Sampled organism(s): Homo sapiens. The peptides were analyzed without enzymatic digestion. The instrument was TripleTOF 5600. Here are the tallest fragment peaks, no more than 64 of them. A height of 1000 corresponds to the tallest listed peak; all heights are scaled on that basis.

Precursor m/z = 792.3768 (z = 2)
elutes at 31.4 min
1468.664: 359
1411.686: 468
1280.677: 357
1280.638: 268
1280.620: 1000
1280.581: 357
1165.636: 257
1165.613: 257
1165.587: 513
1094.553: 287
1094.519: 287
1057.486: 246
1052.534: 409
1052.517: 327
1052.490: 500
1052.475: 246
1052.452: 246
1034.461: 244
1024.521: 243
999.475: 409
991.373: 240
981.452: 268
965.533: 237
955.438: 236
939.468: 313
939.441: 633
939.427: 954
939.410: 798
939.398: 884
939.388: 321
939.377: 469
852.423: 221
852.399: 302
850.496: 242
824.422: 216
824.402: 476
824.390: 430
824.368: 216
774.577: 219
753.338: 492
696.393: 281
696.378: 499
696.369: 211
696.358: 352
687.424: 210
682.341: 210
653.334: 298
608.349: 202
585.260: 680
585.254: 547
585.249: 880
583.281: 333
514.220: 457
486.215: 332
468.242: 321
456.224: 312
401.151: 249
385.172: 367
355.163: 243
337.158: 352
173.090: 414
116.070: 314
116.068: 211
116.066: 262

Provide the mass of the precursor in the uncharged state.
From (m/z − 1.00728) × 2 we get 1582.739 Da.

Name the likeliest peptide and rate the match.
#1 APSEAEPAADLIDMGP [very strong]

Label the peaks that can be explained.
116.070 y1, 173.090 y2, 355.163 PAAD internal, 385.172 b4, 401.151 y4-H2O, 456.224 b5, 468.242 PAADL internal, 514.220 y5-H2O, 585.249 b6, 753.338 b8, 824.368 b9, 939.410 b10, 981.452 y10-H2O, 999.475 y10, 1034.461 b11-H2O, 1052.490 b11, 1165.587 b12, 1280.581 b13, 1411.686 b14, 1468.664 b15